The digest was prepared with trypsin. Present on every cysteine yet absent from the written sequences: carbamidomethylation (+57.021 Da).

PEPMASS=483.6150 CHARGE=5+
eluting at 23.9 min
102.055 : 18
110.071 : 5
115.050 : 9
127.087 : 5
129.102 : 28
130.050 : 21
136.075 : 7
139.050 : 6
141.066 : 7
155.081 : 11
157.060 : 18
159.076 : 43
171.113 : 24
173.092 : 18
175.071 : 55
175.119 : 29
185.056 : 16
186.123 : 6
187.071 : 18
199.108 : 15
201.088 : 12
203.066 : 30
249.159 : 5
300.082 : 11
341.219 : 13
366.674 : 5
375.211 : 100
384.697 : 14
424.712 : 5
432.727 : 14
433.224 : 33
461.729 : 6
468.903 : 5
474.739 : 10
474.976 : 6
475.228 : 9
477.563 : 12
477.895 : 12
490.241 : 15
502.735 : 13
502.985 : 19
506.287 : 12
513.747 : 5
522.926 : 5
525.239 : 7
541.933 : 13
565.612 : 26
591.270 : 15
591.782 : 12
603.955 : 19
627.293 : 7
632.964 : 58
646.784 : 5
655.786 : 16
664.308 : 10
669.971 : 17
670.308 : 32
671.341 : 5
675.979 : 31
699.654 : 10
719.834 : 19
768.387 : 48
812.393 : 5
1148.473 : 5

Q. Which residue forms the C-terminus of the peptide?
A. It is arginine (R).

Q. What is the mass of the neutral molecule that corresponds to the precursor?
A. A neutral mass of 2413.039 Da follows from (m/z − 1.00728) × 5.

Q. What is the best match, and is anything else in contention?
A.
1. DSDAESDAGKKESDDDSRPPHR [99%]

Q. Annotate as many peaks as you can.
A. y1 175.119, y4 506.287, y6^2 375.211, y7^2 432.727, y8^2 490.241, y10^2 591.270, y11^2 655.786, y12^2 719.834, y13^3 522.926, y14^2 812.393, y14^3 541.933, y15^3 565.612, y16^3 603.955, y17^3 632.964, y18^3 675.979, y19^3 699.654, b2 203.066, y11-H2O^2 646.784, b2-H2O 185.056, b3-H2O 300.082, a2 175.071, internal-DA-CO 159.076, internal-AE-CO 173.092, internal-GK 186.123, internal-DA 187.071, internal-AE 201.088, immonium E 102.055, immonium H 110.071

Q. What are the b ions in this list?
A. b2.

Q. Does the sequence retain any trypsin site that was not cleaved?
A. The count is 2, after K10 and K11.

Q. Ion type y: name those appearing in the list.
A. y1, y4, y6, y7, y8, y10, y11, y12, y13, y14, y15, y16, y17, y18 and y19.